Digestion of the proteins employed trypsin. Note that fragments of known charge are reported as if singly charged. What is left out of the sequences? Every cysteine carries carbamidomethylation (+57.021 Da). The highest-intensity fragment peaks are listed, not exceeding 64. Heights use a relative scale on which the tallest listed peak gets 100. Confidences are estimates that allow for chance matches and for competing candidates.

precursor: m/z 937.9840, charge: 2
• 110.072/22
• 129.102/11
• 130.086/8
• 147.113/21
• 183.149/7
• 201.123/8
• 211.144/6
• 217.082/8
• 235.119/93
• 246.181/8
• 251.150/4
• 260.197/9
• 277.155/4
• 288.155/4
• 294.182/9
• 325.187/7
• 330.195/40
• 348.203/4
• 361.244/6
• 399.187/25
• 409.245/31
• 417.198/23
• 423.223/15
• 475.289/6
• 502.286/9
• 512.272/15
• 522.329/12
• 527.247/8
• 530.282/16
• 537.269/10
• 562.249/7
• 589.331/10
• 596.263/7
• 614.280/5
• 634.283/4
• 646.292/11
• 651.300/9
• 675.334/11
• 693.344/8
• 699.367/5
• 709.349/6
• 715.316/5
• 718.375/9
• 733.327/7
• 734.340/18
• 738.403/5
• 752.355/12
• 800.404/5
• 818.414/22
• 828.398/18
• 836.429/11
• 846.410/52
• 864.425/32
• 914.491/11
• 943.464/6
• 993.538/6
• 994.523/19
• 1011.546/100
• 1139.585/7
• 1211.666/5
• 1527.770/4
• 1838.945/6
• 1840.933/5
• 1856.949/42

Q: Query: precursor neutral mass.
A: Applying (m/z − 1.00728) × 2 yields 1873.953 Da.

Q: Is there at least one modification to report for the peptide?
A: The answer is no.

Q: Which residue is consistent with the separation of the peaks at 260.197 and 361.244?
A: gap=101.047; residue=threonine (T); residue mass=101.048

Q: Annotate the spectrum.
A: imm. H at 110.072, y1-H2O at 129.102, y1-NH3 at 130.086, y1 at 147.113, internal-PL-CO at 183.149, internal-SI at 201.123, internal-PL at 211.144, b2 at 235.119, y2 at 260.197, internal-PPV at 294.182, internal-PLN at 325.187, b3-H2O at 330.195, b3 at 348.203, y3 at 361.244, internal-PPVE at 423.223, y4 at 475.289, internal-PLNSD at 527.247, internal-PPVEN at 537.269, y5 at 589.331, internal-PLNSDS at 614.280, b6-H2O at 646.292, y6 at 718.375, b7-H2O at 733.327, a8 at 836.429, b8-H2O at 846.410, b8 at 864.425, y8 at 914.491, b9-H2O at 943.464, y9-H2O at 993.538, y9-NH3 at 994.523, y9 at 1011.546, b11-H2O at 1139.585, y11 at 1211.666, y14 at 1527.770

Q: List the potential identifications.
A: HPLNSDSIPPVENNTIK, probability 0.99

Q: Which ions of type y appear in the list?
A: y1, y2, y3, y4, y5, y6, y8, y9, y11 and y14.

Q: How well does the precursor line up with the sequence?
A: A theoretical m/z of 937.9840 puts the error at 0.0 ppm.